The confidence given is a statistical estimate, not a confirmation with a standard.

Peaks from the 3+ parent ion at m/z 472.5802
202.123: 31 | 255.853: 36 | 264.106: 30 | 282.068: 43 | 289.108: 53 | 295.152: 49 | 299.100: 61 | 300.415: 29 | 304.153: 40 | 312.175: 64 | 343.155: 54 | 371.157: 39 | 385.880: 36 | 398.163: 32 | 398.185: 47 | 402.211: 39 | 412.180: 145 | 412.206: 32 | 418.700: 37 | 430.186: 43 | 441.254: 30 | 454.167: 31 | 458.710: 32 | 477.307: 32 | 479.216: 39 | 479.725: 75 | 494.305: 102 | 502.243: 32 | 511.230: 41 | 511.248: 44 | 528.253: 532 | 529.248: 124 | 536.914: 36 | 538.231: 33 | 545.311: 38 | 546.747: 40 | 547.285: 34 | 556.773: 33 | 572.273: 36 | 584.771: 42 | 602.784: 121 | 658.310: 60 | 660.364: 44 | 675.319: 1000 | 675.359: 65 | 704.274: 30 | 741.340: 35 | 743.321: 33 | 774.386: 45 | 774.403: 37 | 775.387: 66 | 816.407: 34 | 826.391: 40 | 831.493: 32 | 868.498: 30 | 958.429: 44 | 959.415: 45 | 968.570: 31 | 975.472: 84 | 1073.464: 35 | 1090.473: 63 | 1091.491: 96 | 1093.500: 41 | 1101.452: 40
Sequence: IVLDNSVFSEHR
Certainty: near certain, 99%
Runners-up: none close
PTMs: none | Formula: C62H98N18O20 | Monoisotopic mass: 1414.7205 Da | Precursor mass error: -1.2 ppm | Matched intensity: 45% | Cleavages seen: 6 of 11 | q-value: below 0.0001 | Residues whose order the peaks leave open: I1-L3, N5-S6, S9-E10, H11-R12
Peak assignments:
312.175 → y2
528.253 → y4
675.319 → y5
774.386 → y6
975.472 → y8
1090.473 → y9
295.152 → y2-NH3
511.230 → y4-NH3
958.429 → y8-NH3
479.725 → y8-NH3++
1073.464 → y9-NH3

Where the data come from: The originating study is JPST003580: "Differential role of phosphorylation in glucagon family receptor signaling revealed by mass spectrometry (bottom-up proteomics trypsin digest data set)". The sample derives from Homo sapiens. Conditions of this sample: strain: FreeStyle 293-F; material: cells; treatment: glucagon (1-29); dose: 1 µM; time: 10 min. Digestion was done with trypsin.